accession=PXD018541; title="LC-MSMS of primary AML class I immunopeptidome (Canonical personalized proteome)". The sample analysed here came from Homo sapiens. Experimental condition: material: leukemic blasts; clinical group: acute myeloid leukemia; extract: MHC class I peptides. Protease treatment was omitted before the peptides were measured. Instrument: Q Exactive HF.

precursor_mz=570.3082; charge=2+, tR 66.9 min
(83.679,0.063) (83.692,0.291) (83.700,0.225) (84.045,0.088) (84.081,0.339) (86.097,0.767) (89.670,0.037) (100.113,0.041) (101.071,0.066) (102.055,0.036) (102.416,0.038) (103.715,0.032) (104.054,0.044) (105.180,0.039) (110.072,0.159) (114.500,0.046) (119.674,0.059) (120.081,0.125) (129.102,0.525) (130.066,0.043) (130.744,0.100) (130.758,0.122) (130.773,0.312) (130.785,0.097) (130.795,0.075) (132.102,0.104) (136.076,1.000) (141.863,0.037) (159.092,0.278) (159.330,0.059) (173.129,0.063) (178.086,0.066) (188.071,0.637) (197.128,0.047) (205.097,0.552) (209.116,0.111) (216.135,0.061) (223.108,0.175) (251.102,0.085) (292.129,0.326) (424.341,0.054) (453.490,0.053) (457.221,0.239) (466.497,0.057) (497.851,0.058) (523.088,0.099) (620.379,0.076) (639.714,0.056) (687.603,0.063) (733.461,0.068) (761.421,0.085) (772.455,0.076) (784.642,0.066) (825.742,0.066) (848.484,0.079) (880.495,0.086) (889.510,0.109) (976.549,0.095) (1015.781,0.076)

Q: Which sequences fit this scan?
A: YSKKLLDSW, 0.99

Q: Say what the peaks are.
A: y1 = 205.097, y2 = 292.129, y6 = 761.421, y7 = 889.510, y8 = 976.549, b2 = 251.102, b5 = 620.379, b6 = 733.461, b7 = 848.484, a2 = 223.108, SK internal = 216.135, immonium K-NH3 = 84.081, immonium L/I = 86.097, immonium Y = 136.076, immonium W = 159.092